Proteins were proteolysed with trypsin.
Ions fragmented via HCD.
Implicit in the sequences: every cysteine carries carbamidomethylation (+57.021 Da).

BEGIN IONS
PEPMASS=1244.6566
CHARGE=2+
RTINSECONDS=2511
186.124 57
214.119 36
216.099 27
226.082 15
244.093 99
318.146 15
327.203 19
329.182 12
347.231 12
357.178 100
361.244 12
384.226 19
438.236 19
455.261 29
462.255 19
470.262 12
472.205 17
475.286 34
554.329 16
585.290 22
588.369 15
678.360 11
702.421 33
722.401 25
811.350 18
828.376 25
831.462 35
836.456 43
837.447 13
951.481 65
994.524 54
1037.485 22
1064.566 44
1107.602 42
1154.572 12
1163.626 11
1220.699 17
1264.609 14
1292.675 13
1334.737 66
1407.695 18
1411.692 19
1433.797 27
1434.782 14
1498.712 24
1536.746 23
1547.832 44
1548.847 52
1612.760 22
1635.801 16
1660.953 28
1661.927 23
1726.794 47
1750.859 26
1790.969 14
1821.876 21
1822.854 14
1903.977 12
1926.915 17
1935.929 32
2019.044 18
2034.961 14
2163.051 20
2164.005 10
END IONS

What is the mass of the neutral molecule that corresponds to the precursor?
(m/z − 1.00728) × 2 = 2487.299 Da.

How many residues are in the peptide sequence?
21 residues long.

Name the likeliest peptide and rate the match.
{"NEILDNELNVNLLYENINTIK": 0.99}

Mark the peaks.
y3 361.24, y4 475.29, y5 588.37, y6 702.42, y7 831.46, y8 994.52, y9 1107.60, y10 1220.70, y11 1334.74, y12 1433.80, y13 1547.83, y14 1660.95, y16 1903.98, y17 2019.04, b2 244.09, b3 357.18, b4 470.26, b5 585.29, b7 828.38, b10 1154.57, b2-H2O 226.08, b7-NH3 811.35, b9-H2O 1037.49, a2 216.10, a3 329.18, int. NV-CO 186.12, int. NV 214.12, int. LNV 327.20, int. LDNE 472.21, y13 iso1 1548.85

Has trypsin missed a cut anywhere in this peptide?
Count: 0.

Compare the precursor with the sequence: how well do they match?
The calculated m/z equals 1244.6501; accordingly, the error equals +5.2 ppm.

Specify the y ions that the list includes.
y3, y4, y5, y6, y7, y8, y9, y10, y11, y12, y13, y14, y16 and y17.